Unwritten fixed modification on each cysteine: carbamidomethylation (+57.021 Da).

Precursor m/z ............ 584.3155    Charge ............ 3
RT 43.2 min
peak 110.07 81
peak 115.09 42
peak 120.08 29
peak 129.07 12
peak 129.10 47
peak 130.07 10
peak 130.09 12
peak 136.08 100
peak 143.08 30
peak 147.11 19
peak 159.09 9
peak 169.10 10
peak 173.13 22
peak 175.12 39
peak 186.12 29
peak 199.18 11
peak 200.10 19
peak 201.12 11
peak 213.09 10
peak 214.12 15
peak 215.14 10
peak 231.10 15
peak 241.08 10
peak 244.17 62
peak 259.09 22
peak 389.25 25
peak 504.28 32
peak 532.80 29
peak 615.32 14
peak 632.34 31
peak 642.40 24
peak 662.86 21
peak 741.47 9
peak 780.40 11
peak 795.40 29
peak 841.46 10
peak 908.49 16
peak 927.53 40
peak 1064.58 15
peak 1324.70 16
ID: AAGAGVPYHGEVPVSLAR, probability 0.90
PTMs: none | Calculated mass: 1749.9162 Da | Precursor mass error: +4.8 ppm | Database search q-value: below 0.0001 | Species: Oryctolagus cuniculus
Explained peaks: 175.12 [y1] | 642.40 [y6] | 741.47 [y7] | 927.53 [y9] | 1064.58 [y10] | 532.80 [y10^2] | 1324.70 [y12] | 662.86 [y12^2] | 143.08 [b2] | 200.10 [b3] | 115.09 [a2] | 129.07 [int(AG)] | 173.13 [int(SL-CO)] | 201.12 [int(SL)] | 110.07 [Imm-H] | 136.08 [Imm-Y]

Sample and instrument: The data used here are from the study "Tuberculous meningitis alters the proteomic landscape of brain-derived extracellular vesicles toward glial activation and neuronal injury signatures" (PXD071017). Sample organism: Oryctolagus cuniculus. The sample: material: brain-derived extracellular vesicles. Proteins were proteolysed with trypsin. Data acquired on Orbitrap Exploris 240.